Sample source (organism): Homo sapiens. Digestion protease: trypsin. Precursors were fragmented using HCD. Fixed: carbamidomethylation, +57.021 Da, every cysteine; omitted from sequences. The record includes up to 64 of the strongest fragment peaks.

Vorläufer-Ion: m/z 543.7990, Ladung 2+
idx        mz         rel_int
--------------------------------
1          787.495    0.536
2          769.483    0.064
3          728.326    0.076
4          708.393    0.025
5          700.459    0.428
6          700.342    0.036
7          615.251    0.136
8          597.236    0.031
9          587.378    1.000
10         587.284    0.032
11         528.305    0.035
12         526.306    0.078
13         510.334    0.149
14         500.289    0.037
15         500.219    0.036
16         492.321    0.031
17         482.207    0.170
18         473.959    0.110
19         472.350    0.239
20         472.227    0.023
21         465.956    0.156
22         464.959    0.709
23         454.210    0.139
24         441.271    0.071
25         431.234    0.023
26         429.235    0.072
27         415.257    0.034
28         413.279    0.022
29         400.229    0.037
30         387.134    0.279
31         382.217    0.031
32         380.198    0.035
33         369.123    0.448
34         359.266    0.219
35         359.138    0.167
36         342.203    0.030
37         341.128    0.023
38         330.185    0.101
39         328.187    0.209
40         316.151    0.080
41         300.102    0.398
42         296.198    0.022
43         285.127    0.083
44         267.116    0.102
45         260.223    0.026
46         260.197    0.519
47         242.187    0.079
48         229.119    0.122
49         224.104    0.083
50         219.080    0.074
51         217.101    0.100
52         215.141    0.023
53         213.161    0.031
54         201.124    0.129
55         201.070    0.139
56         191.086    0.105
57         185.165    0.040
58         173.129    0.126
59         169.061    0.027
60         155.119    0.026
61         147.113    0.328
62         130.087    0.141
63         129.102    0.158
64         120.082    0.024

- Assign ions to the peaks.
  {"129.102": "y1-H2O", "130.087": "y1-NH3", "147.113": "y1", "169.061": "b2", "173.129": "int(SL-CO)", "185.165": "int(IV-CO)", "191.086": "int(MS-CO)", "201.070": "int(MS-H2O)", "201.124": "int(SL)", "213.161": "int(IV)", "219.080": "int(MS)", "229.119": "int(LD)", "242.187": "y2-H2O", "260.197": "y2", "300.102": "b3", "316.151": "int(SLD)", "328.187": "int(DIV)", "342.203": "int(LDI)", "359.138": "a4", "359.266": "y3", "369.123": "b4-H2O", "387.134": "b4", "429.235": "int(SLDI)", "441.271": "int(LDIV)", "472.227": "a5", "472.350": "y4", "482.207": "b5-H2O", "500.219": "b5", "587.378": "y5", "597.236": "b6-H2O", "615.251": "b6", "700.459": "y6", "728.326": "b7", "769.483": "y7-H2O", "787.495": "y7"}

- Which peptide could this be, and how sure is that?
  {"[-17.0265]-QGMSLDIVLK": "99%"}